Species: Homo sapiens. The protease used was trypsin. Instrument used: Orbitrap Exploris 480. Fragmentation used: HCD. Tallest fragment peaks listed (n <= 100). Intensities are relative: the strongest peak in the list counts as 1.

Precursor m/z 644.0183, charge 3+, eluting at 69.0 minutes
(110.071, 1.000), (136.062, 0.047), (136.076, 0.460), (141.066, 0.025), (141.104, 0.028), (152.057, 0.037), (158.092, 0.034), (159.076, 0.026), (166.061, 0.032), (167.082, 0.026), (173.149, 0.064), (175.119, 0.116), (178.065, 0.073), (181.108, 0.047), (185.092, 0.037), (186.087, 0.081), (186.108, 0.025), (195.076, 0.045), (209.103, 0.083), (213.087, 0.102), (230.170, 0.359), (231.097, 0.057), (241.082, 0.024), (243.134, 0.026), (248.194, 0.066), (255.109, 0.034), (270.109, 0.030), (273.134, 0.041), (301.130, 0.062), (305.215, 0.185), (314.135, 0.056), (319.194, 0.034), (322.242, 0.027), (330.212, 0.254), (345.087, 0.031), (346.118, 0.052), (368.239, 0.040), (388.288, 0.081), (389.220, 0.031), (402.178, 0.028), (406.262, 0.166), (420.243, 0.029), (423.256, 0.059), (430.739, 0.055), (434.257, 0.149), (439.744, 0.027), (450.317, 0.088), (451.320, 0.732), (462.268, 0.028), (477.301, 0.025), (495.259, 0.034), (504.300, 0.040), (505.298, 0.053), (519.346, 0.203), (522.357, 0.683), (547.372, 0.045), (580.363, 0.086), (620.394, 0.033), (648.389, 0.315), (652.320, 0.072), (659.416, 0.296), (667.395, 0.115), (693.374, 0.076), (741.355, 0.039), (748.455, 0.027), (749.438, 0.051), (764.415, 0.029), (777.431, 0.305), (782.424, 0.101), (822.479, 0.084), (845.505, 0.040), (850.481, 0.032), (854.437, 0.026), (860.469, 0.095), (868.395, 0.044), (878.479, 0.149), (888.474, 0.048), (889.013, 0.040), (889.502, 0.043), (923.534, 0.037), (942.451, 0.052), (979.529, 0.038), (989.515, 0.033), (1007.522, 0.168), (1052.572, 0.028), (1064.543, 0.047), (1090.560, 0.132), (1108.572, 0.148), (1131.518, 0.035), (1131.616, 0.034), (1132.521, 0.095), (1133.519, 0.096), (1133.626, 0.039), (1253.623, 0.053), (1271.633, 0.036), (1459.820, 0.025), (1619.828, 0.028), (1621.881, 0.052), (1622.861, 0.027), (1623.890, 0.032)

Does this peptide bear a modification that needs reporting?
Yes, the peptide is modified: a TMTpro tag on the N-terminus and a TMTpro tag on K11.

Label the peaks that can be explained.
451.320 -> y1 +K(+304.21); 522.357 -> y2 +A; 659.416 -> y3 +H; 330.212 -> y3^2+; 822.479 -> y4 +Y; 923.534 -> y5 +T; 462.268 -> y5^2+; 1052.572 -> y6 +E; 406.262 -> b1 +(+304.21)-T; 519.346 -> b2 +L; 648.389 -> b3 +E; 777.431 -> b4 +E; 878.479 -> b5 +T; 1007.522 -> b6 +E; 1108.572 -> b7 +T; 1271.633 -> b8 +Y; 860.469 -> b5-18; 989.515 -> b6-18; 1090.560 -> b7-18; 1253.623 -> b8-18; 620.394 -> a3; 749.438 -> a4; 850.481 -> a5; 979.529 -> a6; 181.108 -> internal HA-28; 209.103 -> internal HA; 213.087 -> internal ET-18; 231.097 -> internal ET; 243.134 -> internal LE; 273.134 -> internal YH-28; 301.130 -> internal YH; 402.178 -> internal TYH; 110.071 -> immonium H; 136.076 -> immonium Y; 305.215 -> tag ion

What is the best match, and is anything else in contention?
(+304.21)-TLEETETYHAK(+304.21)
Estimated confidence: almost certain

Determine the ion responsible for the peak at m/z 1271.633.
mz=1271.633; ion=b8; description=the first 8 residues (TLEETETY), charge 1+